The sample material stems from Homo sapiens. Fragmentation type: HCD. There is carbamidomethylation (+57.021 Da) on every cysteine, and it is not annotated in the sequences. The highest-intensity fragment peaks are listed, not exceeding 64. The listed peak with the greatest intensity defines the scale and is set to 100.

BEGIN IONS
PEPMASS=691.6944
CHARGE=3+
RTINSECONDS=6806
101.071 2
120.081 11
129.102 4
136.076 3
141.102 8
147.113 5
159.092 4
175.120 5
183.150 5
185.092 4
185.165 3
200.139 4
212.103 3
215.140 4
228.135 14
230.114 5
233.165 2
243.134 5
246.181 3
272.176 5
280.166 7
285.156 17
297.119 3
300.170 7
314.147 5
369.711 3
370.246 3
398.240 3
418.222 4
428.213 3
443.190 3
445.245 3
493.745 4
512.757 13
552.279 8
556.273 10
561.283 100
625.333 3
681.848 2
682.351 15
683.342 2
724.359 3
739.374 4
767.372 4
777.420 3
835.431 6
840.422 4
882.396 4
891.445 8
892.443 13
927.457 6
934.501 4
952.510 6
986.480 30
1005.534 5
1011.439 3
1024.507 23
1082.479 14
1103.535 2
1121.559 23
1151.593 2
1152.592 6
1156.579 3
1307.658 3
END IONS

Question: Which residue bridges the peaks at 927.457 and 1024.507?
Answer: Peak-to-peak difference 97.050; matches proline (P), residue mass 97.053.

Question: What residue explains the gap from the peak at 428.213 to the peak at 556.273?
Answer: A difference of 128.060 is observed; it matches glutamine (Q), residue mass 128.059.

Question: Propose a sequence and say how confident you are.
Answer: LEGQQPISVPPSTNSTVYR (prob. 0.99)

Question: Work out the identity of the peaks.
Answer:
* 175.120 = y1
* 625.333 = y5
* 739.374 = y6
* 840.422 = y7
* 927.457 = y8
* 1024.507 = y9
* 512.757 = y9 2+
* 1121.559 = y10
* 561.283 = y10 2+
* 1307.658 = y12
* 243.134 = b2
* 428.213 = b4
* 556.273 = b5
* 952.510 = b9
* 552.279 = y10-H2O 2+
* 835.431 = b8-H2O
* 934.501 = b9-H2O
* 215.140 = a2
* 185.092 = int(PS)
* 314.147 = int(GQQ)
* 443.190 = int(EGQQ)
* 101.071 = imm Q
* 136.076 = imm Y

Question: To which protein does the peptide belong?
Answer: Delta-1-pyrroline-5-carboxylate dehydrogenase, mitochondrial (ALDH4A1, P30038), residues 180 to 198.